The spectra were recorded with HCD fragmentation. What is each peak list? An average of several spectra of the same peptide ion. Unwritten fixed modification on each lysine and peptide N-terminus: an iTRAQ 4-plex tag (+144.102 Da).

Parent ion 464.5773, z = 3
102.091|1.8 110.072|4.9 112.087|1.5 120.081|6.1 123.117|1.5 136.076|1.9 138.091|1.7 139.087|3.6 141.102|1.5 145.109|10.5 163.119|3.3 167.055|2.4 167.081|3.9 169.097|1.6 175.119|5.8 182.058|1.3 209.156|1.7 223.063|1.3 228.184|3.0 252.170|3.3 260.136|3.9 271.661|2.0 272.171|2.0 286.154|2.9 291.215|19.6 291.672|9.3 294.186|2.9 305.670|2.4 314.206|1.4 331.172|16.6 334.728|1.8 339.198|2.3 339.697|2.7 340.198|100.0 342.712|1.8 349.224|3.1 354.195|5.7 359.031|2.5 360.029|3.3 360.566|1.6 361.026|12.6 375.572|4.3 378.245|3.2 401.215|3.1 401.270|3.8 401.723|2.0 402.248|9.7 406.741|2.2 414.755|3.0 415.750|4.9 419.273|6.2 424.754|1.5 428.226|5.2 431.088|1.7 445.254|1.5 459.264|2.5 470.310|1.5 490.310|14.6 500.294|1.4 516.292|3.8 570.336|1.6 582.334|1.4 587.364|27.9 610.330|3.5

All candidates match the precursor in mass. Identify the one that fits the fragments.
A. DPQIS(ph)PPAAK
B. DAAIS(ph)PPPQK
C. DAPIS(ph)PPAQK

Candidate C.

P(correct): 99%
Fragment assignments: y1 +K 291.22, y2 +Q 419.27, y3 +A 490.31, y4 +P 587.36, y4^2+ 294.19, y5^2+ +P 342.71, b1 +D 260.14, b2 +A 331.17, b3 +P 428.23, y2-NH3 402.25, y4-NH3 570.34, b5-H3PO4 610.33, cleaved tag 145.11